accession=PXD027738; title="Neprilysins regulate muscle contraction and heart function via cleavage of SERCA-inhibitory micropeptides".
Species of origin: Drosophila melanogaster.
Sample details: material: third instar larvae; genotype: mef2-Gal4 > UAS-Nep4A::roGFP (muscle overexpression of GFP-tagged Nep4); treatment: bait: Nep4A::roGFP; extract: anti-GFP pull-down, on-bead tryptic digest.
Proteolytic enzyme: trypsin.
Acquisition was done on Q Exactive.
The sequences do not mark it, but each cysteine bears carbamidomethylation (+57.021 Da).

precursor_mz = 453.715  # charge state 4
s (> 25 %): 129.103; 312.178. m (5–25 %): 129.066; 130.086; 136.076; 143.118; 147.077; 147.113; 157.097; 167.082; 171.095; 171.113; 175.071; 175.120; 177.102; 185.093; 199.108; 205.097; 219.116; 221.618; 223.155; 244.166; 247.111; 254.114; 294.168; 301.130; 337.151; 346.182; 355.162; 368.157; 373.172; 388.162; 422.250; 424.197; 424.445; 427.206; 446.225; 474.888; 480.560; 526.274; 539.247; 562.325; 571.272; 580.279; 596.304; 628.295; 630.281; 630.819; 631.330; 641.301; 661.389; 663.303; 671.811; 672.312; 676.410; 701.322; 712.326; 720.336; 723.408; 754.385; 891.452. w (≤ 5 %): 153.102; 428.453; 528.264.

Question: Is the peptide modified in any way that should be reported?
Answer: Nope.

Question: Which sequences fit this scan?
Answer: TPSSPSNSYHIDVDHR
Reliability: firm, 99%
Runners-up: none

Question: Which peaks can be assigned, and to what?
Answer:
imm(Y) 136.076
internal SS-CO 147.077
internal PS-CO 157.097
internal PS-H2O 167.082
a2 171.113
internal SS 175.071
y1 175.120
internal PS 185.093
b2 199.108
y2-H2O 294.168
internal YH 301.130
y2 312.178
b4-H2O 355.162
b4 373.172
internal SYH 388.162
y3 427.206
y15^4+ 428.453
y7^2+ 446.225
y12^3+ 480.560
y4 526.274
b6-H2O 539.247
y9^2+ 571.272
y10^2+ 628.295
y5 641.301
y11-NH3^2+ 663.303
y11^2+ 671.811
y11^2+ isotope 672.312
y12^2+ 720.336
y6 754.385
y7 891.452